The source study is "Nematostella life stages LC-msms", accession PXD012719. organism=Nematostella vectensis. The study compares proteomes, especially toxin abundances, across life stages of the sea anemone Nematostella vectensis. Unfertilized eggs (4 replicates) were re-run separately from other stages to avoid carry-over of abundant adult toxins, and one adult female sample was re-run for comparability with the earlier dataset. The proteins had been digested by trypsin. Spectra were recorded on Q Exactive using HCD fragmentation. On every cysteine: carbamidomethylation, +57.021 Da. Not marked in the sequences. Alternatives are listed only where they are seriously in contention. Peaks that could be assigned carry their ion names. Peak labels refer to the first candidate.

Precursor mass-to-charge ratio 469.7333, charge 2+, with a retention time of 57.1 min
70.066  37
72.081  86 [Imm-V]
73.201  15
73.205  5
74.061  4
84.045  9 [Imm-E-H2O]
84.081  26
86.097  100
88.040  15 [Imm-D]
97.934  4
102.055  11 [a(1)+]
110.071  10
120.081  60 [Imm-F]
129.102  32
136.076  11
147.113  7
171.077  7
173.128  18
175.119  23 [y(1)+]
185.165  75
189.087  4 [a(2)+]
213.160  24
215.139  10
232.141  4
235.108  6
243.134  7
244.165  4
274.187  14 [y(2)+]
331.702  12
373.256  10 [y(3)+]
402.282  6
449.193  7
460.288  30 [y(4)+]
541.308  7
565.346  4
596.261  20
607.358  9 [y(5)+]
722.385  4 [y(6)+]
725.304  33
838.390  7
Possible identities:
1. ESDFSVVR (almost certain, 99%)
Elemental formula: C40H63N11O15
Theoretical neutral mass: 937.4505 Da
Intensity explained: 35%
Bond coverage: 6 of 7
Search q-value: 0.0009
Source protein: Sorting nexin (NEMVEDRAFT_v1g161158, A7RP73)
Protein's organism: Nematostella vectensis
Precursor neutral mass: 937.452 Da